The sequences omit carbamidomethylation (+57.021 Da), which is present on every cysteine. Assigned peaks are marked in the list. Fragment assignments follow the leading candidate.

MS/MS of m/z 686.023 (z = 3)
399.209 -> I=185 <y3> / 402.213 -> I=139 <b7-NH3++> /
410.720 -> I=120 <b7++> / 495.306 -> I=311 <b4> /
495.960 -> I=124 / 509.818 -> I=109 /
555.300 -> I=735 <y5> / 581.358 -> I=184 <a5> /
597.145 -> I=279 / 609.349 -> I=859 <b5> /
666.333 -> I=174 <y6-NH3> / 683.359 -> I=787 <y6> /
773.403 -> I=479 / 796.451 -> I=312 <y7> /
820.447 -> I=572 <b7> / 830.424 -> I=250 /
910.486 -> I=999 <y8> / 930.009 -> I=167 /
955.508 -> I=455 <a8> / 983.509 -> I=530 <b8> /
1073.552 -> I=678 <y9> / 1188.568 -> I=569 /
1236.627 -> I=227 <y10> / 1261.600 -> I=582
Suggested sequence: RLPQNPNYYNLQGVSHR (prob. 0.99)
Molecular formula: C90H138N30O26
Calculated monoisotopic mass: 2055.0399 Da
Intensity explained: 74%
Bonds covered: 9 of 16
Precursor neutral mass: 2055.047 Da
Residues whose order the peaks leave open: R1-Q4, P6-N7, G13-V14, S15-R17

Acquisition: The sample derives from Arabidopsis thaliana. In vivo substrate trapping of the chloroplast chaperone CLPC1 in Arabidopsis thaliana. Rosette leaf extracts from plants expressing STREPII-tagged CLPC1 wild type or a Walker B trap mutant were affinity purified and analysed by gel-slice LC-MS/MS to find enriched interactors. Recorded for this sample: material: rosette leaf, StrepTactin affinity eluate. The proteins were cleaved with trypsin. Recorded on Q Exactive.